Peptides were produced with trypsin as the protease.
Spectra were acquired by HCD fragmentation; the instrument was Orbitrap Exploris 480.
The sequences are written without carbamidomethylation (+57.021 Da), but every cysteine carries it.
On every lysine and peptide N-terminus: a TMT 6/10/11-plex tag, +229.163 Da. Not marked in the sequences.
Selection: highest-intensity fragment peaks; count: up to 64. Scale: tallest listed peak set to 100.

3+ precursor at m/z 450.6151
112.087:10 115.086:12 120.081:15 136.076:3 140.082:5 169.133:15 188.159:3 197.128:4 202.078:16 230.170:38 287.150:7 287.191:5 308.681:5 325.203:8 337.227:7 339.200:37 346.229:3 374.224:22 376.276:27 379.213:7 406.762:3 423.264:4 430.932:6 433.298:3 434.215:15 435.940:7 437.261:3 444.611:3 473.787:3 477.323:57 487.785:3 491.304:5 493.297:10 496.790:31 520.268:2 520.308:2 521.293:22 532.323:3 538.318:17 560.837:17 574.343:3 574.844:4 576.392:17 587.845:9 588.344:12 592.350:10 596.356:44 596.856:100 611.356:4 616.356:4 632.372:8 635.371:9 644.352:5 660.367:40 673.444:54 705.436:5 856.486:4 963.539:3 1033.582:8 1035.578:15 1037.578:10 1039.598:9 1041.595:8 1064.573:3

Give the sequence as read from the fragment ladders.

Neutral precursor mass: 1348.823 Da, from m/z 450.6151 at charge 3+.

y-ion series, C-terminus onward, starting at 19.018 (water plus a proton):
y1 376.276: +357.258 = K(+229.16)
y2 477.323: +101.047 = T
y3 576.392: +99.069 = V
y4 673.444: +97.052 = P
End of the y ladder to MH+: 676.39 = an open gap

The b-ion series, read from the N-terminus, with a start of 1.007 (one proton):
b1 287.191: +286.184 = G with the terminal +229.16
b2 374.224: +87.033 = S
b3 521.293: +147.069 = F

The complement of y 673.444 lies 156.10 from b 521.293: R

GSFRPVTK, calculated mass 1348.823 Da, is the peptide that was matched.

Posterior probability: 99%
Assigned peaks:
376.276,y1
477.323,y2
576.392,y3
673.444,y4
337.227,y4++
532.323,y7++
287.191,b1
374.224,b2
521.293,b3
339.200,b4++
437.261,b6++
487.785,b7++
406.762,y5-NH3++
660.367,b4-NH3
379.213,b5-NH3++
856.486,b6-NH3
346.229,a2
493.297,a3
444.611,precursor-H2O+++
169.133,PV-CO internal
197.128,PV internal
112.087,R-NH3 immonium
120.081,F immonium
230.170,intact tag